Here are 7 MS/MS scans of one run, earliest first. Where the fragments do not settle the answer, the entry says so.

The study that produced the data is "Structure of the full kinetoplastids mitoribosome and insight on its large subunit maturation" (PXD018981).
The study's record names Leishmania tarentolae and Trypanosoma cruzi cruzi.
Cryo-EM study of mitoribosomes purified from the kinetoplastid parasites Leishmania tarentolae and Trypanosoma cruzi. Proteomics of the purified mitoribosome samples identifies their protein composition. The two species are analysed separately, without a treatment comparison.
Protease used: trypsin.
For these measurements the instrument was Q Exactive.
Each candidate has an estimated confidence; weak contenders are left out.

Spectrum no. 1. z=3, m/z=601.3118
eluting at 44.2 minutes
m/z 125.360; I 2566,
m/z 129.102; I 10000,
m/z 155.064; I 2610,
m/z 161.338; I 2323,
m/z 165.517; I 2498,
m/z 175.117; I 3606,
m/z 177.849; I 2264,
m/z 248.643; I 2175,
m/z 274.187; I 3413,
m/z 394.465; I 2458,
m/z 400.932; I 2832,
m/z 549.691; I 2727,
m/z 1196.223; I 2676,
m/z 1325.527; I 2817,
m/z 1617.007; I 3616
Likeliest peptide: KKEVTAGQGHDFTEVR
Probability correct: 0.60
Peak identities:
mz,ion
129.102,b2²⁺
175.117,y1
274.187,y2

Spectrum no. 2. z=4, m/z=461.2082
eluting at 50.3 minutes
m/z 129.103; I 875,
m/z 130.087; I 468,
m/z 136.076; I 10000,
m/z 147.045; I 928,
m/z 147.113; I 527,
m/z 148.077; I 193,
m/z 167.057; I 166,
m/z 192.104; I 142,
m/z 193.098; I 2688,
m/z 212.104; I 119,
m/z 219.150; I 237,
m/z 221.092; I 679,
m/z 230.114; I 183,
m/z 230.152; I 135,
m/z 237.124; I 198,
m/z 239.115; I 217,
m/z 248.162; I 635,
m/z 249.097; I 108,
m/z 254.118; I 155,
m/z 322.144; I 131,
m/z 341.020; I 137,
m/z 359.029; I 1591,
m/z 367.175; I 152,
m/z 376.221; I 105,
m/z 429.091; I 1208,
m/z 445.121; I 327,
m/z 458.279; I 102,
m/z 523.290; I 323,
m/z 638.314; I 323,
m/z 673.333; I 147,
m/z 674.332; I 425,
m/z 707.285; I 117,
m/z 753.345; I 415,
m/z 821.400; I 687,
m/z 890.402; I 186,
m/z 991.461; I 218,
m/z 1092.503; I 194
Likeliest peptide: YGYTQHTTHDDFQTK
Probability correct: 0.99
Calculated monoisotopic mass: 1840.8016 Da | Cleavages seen: 10 of 14 | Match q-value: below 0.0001 | Residues whose order the peaks leave open: Y1-G2, Y3-H6
Peak identities:
mz,ion
136.076,imm Y
193.098,a2
129.103,y1-H2O
221.092,b2
248.162,y2
147.113,y1
130.087,y1-NH3
753.345,y6
638.314,y5
523.290,y4
991.461,y8
239.115,int HT
1092.503,y9
890.402,y7
230.114,int TQ
367.175,int TQH
230.152,y2-H2O
322.144,int GYT
212.104,int TQ-H2O
376.221,y3

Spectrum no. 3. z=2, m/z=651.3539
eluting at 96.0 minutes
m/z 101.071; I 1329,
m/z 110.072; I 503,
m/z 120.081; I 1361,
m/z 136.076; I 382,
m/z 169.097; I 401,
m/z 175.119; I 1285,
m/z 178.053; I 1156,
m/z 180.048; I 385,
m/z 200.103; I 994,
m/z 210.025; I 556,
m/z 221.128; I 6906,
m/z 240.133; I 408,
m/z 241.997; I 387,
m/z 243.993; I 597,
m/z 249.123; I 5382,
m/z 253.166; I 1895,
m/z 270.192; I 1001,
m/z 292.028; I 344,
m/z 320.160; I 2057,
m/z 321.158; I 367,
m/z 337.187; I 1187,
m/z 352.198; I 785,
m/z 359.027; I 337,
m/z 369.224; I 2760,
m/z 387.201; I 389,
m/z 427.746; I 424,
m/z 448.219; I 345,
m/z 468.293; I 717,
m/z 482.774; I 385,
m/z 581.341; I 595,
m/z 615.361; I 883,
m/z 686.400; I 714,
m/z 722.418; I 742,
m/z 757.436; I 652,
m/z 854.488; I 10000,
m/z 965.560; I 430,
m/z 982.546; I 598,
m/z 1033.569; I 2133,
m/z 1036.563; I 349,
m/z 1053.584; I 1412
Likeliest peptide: TFAQPAAFVPPR
Probability correct: 0.99
Calculated monoisotopic mass: 1300.6928 Da | Cleavages seen: 9 of 11 | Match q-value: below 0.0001 | Residues whose order the peaks leave open: T1-F2
Peak identities:
mz,ion
854.488,y8
221.128,a2
249.123,b2
369.224,y3
320.160,b3
1053.584,y10
120.081,imm F
101.071,imm Q
175.119,y1
200.103,int AQ
615.361,y5
352.198,y3-NH3
468.293,y4
686.400,y6
757.436,y7
982.546,y9
427.746,y8²⁺
240.133,int PAA
169.097,int PA
387.201,int PAAF
1036.563,y10-NH3
448.219,b4

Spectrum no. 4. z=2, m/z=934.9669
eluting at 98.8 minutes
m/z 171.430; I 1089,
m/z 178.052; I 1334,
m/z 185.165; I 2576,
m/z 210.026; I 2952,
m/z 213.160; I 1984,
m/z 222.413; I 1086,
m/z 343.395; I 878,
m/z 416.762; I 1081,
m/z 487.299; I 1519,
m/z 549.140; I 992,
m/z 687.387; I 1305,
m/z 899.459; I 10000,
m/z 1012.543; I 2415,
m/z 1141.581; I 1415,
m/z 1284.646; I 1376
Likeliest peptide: IVEEDAAEIPDAEIQAR
Probability correct: 0.90
Calculated monoisotopic mass: 1867.9163 Da | Cleavages seen: 5 of 16 | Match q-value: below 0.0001 | Residues whose order the peaks leave open: I1-V2, E3-A7, P10-E13, I14-R17
Peak identities:
mz,ion
899.459,y8
185.165,a2
1012.543,y9
213.160,b2
487.299,y4
1141.581,y10

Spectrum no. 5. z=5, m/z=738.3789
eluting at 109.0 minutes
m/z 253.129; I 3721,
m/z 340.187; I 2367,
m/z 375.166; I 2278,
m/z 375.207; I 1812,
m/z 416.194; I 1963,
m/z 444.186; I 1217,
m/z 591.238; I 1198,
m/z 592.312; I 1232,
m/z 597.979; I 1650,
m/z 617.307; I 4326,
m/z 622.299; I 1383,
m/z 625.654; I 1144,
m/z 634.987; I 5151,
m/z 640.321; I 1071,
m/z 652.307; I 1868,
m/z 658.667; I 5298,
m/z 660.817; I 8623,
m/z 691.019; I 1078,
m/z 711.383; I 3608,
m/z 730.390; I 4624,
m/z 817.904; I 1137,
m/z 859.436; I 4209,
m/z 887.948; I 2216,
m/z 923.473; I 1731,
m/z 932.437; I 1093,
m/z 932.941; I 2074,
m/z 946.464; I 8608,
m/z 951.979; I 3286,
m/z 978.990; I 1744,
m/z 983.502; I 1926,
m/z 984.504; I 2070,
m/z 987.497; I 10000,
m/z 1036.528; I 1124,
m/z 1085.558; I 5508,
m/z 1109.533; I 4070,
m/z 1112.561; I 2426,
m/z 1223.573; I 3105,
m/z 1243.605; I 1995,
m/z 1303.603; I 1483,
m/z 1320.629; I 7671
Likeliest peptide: VVPELPEKYRPHQNGIDQAPVPNYSEINQMPK
Probability correct: 0.90
Calculated monoisotopic mass: 3686.8515 Da | Cleavages seen: 8 of 31 | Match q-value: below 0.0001 | Residues whose order the peaks leave open: V1-V21, N28-Q29, M30-K32
Peak identities:
mz,ion
660.817,y11²⁺
946.464,y8
1320.629,y11
730.390,y6
617.307,y5
859.436,y7
1109.533,y9
1223.573,y10
340.187,int PEL
375.166,int PNY
652.307,y11-NH3²⁺
375.207,y3
1303.603,y11-NH3
591.238,int PNYSE

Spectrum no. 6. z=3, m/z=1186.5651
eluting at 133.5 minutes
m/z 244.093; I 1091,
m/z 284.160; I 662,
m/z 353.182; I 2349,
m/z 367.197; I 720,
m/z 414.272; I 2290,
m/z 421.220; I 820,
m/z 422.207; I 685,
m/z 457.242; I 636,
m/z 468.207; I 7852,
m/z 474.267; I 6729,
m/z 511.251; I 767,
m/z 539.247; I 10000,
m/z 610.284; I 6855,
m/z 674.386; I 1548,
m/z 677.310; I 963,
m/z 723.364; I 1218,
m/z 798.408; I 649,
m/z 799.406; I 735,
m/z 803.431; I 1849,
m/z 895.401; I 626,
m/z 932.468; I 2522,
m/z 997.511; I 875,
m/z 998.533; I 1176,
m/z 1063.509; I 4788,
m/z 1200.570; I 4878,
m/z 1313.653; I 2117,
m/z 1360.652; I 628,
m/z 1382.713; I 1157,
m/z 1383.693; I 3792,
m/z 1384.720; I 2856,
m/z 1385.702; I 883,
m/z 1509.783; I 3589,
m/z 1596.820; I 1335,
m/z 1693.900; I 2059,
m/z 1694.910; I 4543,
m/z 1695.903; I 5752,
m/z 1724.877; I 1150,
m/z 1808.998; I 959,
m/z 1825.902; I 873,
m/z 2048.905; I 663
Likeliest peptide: (-17.03)-QLQDAALDGTGKSDWYTGASPVLHMEESIPTTR
Probability correct: 0.99
Calculated monoisotopic mass: 3556.6780 Da | Cleavages seen: 18 of 32 | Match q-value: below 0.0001 | Residues whose order the peaks leave open: Q1-Q3, T10-Y16, G18-A19, P21-V22, S28-I29, P30-R33
Peak identities:
mz,ion
539.247,b5
468.207,b4
610.284,b6
474.267,y4
1200.570,y10
1063.509,y9
1509.783,y13
932.468,y8
353.182,b3
1313.653,y11
803.431,y7
674.386,y6
1596.820,y14
723.364,b7
1724.877,y16
244.093,int QD
1825.902,y17
511.251,a5
2048.905,b20
284.160,int SPV
457.242,y4-NH3
1360.652,y25²⁺
895.401,b9
Looks chimeric with: AFQGC(+57.02)LPTIGQTVSLTEVTYGK, charge 2, m/z 1185.60; its peaks: y3 367.197, b6 677.310, y13 1382.713, y16 1693.900

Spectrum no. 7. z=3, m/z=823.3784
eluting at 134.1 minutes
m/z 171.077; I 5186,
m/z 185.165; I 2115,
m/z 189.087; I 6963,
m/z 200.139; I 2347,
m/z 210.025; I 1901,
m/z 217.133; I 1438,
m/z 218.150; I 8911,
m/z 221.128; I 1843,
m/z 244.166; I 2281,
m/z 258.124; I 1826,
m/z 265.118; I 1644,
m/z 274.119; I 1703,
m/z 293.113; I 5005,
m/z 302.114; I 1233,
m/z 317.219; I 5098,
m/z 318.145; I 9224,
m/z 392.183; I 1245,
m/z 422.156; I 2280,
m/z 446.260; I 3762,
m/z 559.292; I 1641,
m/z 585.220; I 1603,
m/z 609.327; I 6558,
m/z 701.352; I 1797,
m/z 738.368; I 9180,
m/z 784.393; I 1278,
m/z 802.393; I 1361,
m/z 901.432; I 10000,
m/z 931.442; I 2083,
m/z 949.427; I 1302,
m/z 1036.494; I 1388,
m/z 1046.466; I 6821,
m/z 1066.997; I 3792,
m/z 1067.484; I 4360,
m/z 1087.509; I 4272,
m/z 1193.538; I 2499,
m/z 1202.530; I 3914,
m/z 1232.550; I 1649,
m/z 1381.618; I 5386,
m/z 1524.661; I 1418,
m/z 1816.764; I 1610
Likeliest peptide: STFPFRWNTEDWYEYEVAK
Probability correct: 0.99
Calculated monoisotopic mass: 2467.1121 Da | Cleavages seen: 11 of 18 | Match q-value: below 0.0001 | Residues whose order the peaks leave open: S1-T2, P4-N8, T9-E10, A18-K19
Peak identities:
mz,ion
901.432,y7
318.145,b3-H2O
738.368,y6
218.150,y2
189.087,b2
609.327,y5
1381.618,b11
171.077,b2-H2O
317.219,y3
293.113,int YE
1087.509,y8
1202.530,y9
1066.997,y16²⁺
446.260,y4
200.139,y2-H2O
422.156,int EYE
701.352,int PFRWN
274.119,int DW-CO
265.118,int YE-CO
585.220,int YEYE
1036.494,b8
392.183,int YEV
302.114,int DW